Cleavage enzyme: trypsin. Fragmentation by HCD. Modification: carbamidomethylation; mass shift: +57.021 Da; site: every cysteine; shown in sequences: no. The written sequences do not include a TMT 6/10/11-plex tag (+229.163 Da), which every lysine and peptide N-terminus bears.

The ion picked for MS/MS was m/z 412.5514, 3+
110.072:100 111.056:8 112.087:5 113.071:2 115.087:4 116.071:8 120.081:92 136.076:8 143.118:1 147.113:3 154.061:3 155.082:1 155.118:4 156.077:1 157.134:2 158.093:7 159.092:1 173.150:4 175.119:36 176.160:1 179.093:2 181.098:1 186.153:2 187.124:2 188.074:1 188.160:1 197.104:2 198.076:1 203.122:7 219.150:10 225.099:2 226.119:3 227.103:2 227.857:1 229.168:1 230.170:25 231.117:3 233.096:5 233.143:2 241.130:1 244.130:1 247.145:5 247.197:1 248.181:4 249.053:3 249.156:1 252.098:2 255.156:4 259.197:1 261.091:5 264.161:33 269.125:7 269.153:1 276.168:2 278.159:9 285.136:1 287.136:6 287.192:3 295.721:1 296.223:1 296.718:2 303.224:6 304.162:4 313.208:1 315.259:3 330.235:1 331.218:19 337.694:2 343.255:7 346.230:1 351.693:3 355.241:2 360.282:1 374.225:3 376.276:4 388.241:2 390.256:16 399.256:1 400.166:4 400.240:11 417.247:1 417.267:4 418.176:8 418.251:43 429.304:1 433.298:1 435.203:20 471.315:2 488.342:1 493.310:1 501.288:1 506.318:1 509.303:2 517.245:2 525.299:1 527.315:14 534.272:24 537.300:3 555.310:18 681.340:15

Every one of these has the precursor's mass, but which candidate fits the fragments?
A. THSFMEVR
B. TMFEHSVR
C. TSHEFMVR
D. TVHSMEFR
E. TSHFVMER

E
A count of matched b and y ions gives 7 for A, 2 for B, 6 for C, 3 for D and 10 for E.

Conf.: very high
Explained peaks: y1 +R (175.119), y2 +E (304.162), y3 +M (435.203), y4 +V (534.272), y5 +F (681.340), b1 +T (331.218), b2 +S (418.251), b3 +H (555.310), b3^2 (278.159), b4^2 +F (351.693), y1-NH3 (158.093), y2-NH3 (287.136), y3-NH3 (418.176), y4-NH3 (517.245), b2-H2O (400.240), b3-H2O (537.300), b3-H2O^2 (269.153), a1 (303.224), a2 (390.256), a3 (527.315), SH-CO internal (197.104), VM-CO internal (203.122), FV-CO internal (219.150), SH internal (225.099), VM internal (231.117), ME-CO internal (233.096), FV internal (247.145), ME internal (261.091), HF internal (285.136), immonium H (110.072), immonium R-NH3 (112.087), immonium F (120.081), intact tag (230.170)